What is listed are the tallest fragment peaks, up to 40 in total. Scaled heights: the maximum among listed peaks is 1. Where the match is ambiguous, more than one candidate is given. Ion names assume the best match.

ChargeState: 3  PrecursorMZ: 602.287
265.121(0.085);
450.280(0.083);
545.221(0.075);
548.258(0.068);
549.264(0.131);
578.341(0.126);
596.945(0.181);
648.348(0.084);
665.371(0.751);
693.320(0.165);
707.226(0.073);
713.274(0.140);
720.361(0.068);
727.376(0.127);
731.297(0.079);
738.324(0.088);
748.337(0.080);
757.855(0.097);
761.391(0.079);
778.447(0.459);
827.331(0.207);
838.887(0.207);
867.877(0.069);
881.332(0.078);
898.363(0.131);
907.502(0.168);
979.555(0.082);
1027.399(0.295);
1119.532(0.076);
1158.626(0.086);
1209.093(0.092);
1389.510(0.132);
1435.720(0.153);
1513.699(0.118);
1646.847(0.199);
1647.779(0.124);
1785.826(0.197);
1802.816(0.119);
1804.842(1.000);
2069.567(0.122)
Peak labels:
450.280	y3
578.341	y4
648.348	y5-17
665.371	y5
713.274	b5
748.337	y12-18^2+
778.447	y6
827.331	b6
838.887	y13^2+
881.332	b7-17
898.363	b7
907.502	y7
1027.399	b8
1513.699	y12
1804.842	parent
Peptide candidates:
#1 KYEEM[Dioxidation]NAEISQFKR, 85%
#2 something else, 15%
Formula: C77H121N21O27S
Bond coverage: 9 of 13
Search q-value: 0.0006
Protein: Guanylate-binding protein 6 (GBP6, Q6ZN66)
Residues: 567-580
Species: Homo sapiens
Observed mass: 1803.839 Da
Order not shown by the fragments: E3-M5, F12-R14

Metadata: organism=Homo sapiens. Sample conditions: material: esophageal biopsy. Proteins were proteolysed with trypsin. The data come from timsTOF Pro 2.